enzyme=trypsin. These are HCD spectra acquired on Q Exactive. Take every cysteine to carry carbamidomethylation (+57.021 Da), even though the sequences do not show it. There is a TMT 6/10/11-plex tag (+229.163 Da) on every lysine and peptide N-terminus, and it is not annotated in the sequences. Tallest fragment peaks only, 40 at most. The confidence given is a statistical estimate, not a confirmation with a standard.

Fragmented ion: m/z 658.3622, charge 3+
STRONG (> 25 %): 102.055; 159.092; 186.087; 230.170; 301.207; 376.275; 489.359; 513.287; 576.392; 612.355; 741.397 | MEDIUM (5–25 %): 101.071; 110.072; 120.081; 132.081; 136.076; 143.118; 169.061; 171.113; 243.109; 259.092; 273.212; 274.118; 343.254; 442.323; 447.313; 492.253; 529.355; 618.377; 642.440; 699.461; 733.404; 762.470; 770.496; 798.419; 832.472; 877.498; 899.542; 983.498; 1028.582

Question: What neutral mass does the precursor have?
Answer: Multiplying (m/z − 1.00728) by 3 gives a neutral mass of 1972.065 Da.

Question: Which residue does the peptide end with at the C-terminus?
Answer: Lysine, written K.

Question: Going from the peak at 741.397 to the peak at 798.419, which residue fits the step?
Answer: Delta = 57.022; match: glycine (G) (residue mass 57.021).

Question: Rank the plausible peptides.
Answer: APDVEGQGLDWSLK - almost certain

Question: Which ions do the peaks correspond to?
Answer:
* 101.071 = imm(Q)
* 102.055 = imm(E)
* 143.118 = int GL-28
* 159.092 = imm(W)
* 171.113 = int GL
* 186.087 = int GQ
* 230.170 = cleaved tag
* 243.109 = int GQG
* 273.212 = a1
* 274.118 = int WS
* 301.207 = b1
* 376.275 = y1
* 489.359 = y2
* 513.287 = b3
* 576.392 = y3
* 612.355 = b4
* 741.397 = b5
* 762.470 = y4
* 798.419 = b6
* 877.498 = y5
* 983.498 = b8

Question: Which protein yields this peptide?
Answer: Neuroblast differentiation-associated protein AHNAK (AHNAK, Q09666), residues 1112 to 1125.

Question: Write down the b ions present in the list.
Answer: b1, b3, b4, b5, b6 and b8.

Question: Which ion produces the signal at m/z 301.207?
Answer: It is b1 at m/z 301.207: the first residue (A), charge 1+.